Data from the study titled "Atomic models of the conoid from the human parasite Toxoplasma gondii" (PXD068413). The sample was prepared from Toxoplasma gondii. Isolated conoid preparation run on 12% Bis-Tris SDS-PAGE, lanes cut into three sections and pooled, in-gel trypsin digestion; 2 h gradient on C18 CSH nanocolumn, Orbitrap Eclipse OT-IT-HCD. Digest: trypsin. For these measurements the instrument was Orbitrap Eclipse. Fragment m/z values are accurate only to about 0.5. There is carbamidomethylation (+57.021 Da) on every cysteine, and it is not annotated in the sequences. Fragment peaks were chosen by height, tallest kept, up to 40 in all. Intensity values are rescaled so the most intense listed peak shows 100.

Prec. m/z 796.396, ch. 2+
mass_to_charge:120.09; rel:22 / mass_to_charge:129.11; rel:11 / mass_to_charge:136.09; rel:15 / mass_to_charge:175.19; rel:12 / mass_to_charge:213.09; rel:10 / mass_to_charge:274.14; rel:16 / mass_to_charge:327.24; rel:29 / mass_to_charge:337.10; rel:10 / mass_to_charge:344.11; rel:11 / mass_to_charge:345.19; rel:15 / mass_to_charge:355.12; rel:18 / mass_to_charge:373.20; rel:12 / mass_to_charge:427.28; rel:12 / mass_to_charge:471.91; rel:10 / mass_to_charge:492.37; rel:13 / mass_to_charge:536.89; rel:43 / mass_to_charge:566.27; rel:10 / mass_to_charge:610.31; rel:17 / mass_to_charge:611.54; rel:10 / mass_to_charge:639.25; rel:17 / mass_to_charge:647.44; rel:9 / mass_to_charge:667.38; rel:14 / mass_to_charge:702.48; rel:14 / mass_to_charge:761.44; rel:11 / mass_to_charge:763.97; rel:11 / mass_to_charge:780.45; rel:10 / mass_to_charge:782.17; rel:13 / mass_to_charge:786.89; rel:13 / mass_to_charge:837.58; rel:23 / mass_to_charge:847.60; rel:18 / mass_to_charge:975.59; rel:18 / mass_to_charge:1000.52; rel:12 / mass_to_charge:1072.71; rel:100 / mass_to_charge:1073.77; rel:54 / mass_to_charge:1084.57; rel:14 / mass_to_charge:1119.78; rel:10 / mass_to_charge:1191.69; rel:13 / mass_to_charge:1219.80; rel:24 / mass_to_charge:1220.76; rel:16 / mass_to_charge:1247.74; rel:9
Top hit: ESGVFPGASLAGWGTR (confidence 99%)
Modified residues: none
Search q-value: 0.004
Taxon: Toxoplasma gondii
Stretches of unproven order: E1-G3, G7-A8, S9-L10, A11-T15
Ion assignments: 120.09 = imm F, 175.19 = y1, 274.14 = b3, 345.19 = a4, 355.12 = b4-H2O, 373.20 = b4, 492.37 = a5, 536.89 = y11++, 647.44 = y6, 847.60 = y8, 975.59 = y10, 1072.71 = y11, 1073.77 = y11 M+1, 1219.80 = y12, 1220.76 = y12 M+1